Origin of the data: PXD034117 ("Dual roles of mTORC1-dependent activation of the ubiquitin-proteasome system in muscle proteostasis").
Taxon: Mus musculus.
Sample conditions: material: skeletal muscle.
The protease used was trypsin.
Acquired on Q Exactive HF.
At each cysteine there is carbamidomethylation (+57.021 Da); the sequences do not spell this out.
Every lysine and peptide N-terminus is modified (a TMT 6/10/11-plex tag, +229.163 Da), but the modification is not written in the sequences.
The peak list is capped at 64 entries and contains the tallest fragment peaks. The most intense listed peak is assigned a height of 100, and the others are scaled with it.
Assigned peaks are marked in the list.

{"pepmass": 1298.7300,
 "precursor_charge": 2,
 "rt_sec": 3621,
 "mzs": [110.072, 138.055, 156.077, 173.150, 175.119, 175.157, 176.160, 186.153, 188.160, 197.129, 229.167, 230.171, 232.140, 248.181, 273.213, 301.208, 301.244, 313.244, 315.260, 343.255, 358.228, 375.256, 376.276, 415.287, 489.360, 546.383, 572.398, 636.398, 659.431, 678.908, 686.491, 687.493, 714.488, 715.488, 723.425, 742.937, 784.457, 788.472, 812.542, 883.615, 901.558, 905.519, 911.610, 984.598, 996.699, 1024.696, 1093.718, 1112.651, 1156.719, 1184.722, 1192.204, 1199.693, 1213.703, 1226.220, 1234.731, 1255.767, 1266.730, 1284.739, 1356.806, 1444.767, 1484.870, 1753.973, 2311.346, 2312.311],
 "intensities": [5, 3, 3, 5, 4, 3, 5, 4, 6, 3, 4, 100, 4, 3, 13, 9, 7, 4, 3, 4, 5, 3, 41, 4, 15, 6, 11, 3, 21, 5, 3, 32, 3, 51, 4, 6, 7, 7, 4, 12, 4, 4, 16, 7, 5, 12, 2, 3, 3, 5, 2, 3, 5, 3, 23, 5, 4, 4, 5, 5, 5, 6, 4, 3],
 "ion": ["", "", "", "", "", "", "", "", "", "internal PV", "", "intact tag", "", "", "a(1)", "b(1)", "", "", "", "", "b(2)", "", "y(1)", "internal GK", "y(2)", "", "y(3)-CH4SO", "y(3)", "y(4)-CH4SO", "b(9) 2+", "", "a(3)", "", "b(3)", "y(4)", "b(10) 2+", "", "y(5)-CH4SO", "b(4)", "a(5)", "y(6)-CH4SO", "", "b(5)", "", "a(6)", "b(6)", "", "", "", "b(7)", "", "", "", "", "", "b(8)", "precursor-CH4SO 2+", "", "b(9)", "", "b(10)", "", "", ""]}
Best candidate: AGKPVICATQM[+15.9949]LESM[+15.9949]IK (prob. 99%)
PTMs: oxidation on M11 and oxidation on M15
Elemental formula: C104[13C]12H201N24[15N]3O32S3
Theoretical neutral mass: 2595.4407 Da
Mass error: +1.8 ppm
Matched intensity: 71%
Bond coverage: 14 of 16
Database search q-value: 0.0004
Taxon: Mus musculus
Measured neutral mass: 2595.445 Da
Stretches of unproven order: M11-E13